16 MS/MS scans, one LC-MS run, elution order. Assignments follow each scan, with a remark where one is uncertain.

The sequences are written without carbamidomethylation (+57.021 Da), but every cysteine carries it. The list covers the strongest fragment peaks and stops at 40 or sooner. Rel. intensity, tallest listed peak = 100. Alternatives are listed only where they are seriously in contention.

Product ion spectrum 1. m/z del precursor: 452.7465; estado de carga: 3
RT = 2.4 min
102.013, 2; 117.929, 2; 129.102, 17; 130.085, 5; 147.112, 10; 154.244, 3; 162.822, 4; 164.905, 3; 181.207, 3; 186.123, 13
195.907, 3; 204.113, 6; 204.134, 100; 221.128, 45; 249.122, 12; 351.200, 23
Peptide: no peptide assigned
Observed mass: 1355.218 Da

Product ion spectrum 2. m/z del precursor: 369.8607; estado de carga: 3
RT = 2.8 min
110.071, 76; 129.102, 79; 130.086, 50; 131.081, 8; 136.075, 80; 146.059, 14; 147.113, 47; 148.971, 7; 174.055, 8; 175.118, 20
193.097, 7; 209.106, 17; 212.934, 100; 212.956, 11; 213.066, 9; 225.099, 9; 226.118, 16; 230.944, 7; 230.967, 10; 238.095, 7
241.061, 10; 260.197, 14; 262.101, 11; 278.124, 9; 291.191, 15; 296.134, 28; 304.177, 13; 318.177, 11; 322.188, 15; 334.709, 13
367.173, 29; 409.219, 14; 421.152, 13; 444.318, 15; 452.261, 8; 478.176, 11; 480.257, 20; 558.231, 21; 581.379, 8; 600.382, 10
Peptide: none found
Observed mass: 1106.560 Da

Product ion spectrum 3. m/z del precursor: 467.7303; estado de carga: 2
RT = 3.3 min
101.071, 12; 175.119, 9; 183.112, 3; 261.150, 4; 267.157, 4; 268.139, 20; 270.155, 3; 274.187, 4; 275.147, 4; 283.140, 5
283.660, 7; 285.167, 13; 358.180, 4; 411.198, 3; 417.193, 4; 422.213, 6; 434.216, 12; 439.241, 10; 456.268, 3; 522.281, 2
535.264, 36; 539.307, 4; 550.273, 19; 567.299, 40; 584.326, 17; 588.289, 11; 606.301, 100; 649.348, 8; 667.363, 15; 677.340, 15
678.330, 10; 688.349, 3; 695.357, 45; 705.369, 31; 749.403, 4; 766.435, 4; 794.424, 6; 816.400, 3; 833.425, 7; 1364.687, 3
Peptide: unidentified
Observed mass: 933.446 Da

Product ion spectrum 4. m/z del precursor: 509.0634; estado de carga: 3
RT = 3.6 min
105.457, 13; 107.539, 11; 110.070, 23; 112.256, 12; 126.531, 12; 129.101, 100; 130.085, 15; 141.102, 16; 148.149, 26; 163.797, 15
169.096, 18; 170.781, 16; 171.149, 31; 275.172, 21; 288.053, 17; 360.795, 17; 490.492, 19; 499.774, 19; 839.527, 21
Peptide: not identified
Observed mass: 1524.168 Da

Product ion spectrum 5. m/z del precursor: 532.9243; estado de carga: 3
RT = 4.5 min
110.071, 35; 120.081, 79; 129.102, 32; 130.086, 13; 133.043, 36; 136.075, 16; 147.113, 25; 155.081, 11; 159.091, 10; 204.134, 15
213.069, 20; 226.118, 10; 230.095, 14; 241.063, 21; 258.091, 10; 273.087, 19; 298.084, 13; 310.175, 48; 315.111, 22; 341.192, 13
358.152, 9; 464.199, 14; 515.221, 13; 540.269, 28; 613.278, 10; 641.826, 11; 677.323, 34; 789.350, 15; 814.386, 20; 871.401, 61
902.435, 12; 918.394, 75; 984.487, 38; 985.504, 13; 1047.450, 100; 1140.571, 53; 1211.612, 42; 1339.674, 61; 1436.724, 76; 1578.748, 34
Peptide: CPGLSGEDTLPEPPK
Match probability: 75%
Observed mass: 1595.751 Da
Fragment ions: y1 = 147.113; y12++ = 641.826; y13 = 1339.674; y14 = 1436.724; b2 = 258.091; b3 = 315.111; b5 = 515.221; y1-H2O = 129.102; y1-NH3 = 130.086; a1 = 133.043; a2 = 230.095

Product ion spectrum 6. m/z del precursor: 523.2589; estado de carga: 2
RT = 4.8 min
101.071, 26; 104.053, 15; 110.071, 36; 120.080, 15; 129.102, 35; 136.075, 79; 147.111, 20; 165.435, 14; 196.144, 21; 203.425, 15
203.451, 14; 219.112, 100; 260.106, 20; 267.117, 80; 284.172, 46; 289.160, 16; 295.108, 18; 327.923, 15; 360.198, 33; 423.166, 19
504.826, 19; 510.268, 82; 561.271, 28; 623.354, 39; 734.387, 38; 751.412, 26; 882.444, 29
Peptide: YMQLPEHK
Match probability: 95%
Calculated monoisotopic mass: 1044.5063 Da | Intensity explained: 68% | Bond coverage: 6 of 7 | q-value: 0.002 | Observed mass: 1044.503 Da | Residues the ladder does not order: P5-E6
Fragment ions: y1 = 147.111; y2 = 284.172; y4 = 510.268; y5 = 623.354; y6 = 751.412; y7 = 882.444; b2 = 295.108; b3 = 423.166; y1-H2O = 129.102; y6-NH3 = 734.387; a2 = 267.117; int MQ = 260.106; immonium Q = 101.071; immonium M = 104.053; immonium H = 110.071; immonium Y = 136.075

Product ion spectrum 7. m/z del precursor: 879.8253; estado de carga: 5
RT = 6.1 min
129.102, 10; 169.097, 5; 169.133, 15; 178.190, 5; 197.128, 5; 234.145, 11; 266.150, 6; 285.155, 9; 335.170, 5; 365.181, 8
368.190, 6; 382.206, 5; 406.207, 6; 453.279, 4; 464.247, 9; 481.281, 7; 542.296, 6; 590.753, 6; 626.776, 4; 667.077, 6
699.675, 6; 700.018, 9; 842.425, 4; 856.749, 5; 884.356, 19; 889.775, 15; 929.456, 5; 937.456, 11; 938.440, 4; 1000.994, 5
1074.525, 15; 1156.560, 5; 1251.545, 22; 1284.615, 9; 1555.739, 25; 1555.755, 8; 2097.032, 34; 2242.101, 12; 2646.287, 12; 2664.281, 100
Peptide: unidentified
Observed mass: 4394.090 Da

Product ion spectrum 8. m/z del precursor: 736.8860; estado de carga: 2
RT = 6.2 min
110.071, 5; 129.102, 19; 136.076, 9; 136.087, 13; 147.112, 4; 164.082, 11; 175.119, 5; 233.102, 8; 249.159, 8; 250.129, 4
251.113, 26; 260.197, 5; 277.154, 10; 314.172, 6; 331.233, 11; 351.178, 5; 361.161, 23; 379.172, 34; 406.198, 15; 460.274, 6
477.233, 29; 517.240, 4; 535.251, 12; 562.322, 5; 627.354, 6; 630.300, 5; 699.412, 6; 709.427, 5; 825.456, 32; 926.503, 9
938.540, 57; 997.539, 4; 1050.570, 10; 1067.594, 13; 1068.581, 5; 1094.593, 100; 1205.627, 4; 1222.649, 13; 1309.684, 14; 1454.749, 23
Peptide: no confident match
Observed mass: 1471.757 Da

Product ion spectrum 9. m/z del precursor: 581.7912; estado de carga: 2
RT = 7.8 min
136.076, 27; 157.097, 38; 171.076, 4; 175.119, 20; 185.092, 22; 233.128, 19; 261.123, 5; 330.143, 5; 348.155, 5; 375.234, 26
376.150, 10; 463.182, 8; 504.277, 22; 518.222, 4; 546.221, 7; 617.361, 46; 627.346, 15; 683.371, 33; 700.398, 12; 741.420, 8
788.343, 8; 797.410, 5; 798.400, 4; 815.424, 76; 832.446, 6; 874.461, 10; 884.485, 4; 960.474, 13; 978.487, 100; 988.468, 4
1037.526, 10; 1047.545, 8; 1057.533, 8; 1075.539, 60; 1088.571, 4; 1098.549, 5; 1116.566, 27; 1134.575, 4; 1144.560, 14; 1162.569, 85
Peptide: unassigned
Observed mass: 1161.568 Da

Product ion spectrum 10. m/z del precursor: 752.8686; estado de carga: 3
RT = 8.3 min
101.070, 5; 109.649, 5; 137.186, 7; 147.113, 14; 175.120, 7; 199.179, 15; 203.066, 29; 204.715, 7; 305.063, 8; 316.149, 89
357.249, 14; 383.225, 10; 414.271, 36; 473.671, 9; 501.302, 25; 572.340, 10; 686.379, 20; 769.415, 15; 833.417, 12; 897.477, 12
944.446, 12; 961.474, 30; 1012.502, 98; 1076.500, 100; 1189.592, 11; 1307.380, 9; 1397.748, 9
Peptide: unknown
Observed mass: 2255.584 Da
A peptide near this m/z would explain some peaks: SDLIDQM(ox)NASGPIK, charge 2, m/z 752.87; its peaks: y1 = 147.113; b2 = 203.066; b3 = 316.149; y3 = 357.249; y4 = 414.271; y5 = 501.302; y6 = 572.340; y7 = 686.379; y8 = 833.417; y9 = 961.474; y10 = 1076.500; y11 = 1189.592

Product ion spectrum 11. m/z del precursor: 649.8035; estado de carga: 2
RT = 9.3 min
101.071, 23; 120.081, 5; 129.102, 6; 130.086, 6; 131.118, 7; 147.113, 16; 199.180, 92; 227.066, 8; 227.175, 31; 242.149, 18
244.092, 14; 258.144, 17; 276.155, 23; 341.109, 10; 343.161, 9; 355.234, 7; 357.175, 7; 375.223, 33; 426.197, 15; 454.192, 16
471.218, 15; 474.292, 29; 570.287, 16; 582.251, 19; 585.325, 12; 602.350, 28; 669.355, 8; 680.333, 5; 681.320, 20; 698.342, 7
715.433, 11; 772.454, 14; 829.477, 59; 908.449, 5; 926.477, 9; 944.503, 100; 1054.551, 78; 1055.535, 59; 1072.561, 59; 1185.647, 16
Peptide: unassigned
Observed mass: 1297.592 Da

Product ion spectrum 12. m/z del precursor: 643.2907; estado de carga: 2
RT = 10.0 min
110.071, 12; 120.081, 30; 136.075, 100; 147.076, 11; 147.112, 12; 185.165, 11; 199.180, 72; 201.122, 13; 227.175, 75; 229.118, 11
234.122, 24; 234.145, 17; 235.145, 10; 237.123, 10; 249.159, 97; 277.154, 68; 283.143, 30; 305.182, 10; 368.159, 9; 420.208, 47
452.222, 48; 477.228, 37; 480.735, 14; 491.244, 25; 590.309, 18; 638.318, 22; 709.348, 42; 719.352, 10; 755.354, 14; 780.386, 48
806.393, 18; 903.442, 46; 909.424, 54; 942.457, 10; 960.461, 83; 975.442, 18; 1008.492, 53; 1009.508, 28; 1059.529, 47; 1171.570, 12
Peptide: unassigned
Observed mass: 1284.567 Da

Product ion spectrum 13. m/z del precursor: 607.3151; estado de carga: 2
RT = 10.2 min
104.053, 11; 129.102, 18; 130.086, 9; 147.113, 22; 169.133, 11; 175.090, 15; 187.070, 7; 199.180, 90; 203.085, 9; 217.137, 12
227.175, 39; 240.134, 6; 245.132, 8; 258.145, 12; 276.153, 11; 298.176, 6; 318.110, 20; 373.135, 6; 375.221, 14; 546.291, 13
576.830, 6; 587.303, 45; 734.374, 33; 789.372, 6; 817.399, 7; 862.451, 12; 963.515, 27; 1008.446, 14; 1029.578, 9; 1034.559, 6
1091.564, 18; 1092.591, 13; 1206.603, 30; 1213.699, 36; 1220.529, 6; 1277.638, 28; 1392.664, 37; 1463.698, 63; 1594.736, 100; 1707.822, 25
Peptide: none found
Observed mass: 1212.616 Da
A peptide near this m/z would explain some peaks: ILMADADGATKFPDVEK, charge 3, m/z 607.64; its peaks: y1 = 147.113; b2 = 227.175; y2 = 276.153; y3 = 375.221; y5 = 587.303; y6 = 734.374; y8 = 963.515; y11 = 1206.603; y12 = 1277.638; y13 = 1392.664; y14 = 1463.698; y15 = 1594.736; y16 = 1707.822

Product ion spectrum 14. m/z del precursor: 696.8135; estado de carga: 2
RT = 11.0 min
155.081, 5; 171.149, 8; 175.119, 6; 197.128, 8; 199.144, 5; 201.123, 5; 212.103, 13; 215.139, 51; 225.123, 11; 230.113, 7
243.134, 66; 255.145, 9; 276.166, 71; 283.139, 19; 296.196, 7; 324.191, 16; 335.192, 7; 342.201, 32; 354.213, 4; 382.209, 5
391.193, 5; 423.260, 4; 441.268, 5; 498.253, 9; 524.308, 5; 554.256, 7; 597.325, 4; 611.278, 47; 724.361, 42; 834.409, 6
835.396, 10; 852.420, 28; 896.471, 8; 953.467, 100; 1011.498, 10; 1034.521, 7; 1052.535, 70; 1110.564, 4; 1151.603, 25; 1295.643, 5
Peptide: unidentified
Observed mass: 1391.612 Da

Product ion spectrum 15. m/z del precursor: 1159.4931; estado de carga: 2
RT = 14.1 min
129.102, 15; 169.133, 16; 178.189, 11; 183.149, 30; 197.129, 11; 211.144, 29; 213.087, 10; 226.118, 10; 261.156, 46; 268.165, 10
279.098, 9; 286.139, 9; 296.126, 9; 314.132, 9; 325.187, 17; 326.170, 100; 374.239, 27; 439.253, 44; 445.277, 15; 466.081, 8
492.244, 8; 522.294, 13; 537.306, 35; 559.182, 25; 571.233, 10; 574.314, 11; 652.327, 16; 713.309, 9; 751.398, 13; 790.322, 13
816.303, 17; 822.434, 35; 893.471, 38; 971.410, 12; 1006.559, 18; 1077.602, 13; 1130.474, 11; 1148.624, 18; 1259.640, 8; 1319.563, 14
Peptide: unassigned
Observed mass: 2316.972 Da

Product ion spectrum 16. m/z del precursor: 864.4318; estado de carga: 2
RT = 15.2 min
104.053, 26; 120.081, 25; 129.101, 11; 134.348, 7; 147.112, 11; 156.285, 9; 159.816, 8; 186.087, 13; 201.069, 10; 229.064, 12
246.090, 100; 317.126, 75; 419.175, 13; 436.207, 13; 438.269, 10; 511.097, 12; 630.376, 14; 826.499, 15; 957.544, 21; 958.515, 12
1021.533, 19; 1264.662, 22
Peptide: MNAFSGVM(ox)MLQLLEK
Match probability: 45%
Other contenders: MNAFSGVMM(ox)LQLLEK - 40%
The peaks do not settle the modification site.
Observed mass: 1726.849 Da
Fragment ions (top candidate): y1 = 147.112; y5 = 630.376; y8 = 1021.533; y11 = 1264.662; b2 = 246.090; b3 = 317.126; y1-H2O = 129.101; y8-CH4SO = 957.544; b2-NH3 = 229.064; int NA = 186.087; immonium M = 104.053; immonium F = 120.081

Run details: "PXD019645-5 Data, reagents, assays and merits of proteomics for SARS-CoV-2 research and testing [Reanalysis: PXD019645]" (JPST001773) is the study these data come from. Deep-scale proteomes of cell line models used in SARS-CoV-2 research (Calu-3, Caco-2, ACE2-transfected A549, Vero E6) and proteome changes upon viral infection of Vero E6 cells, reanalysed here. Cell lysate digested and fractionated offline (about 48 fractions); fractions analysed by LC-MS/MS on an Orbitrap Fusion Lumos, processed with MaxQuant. Protease used: trypsin. Tandem mass spectra were obtained on Orbitrap Fusion Lumos.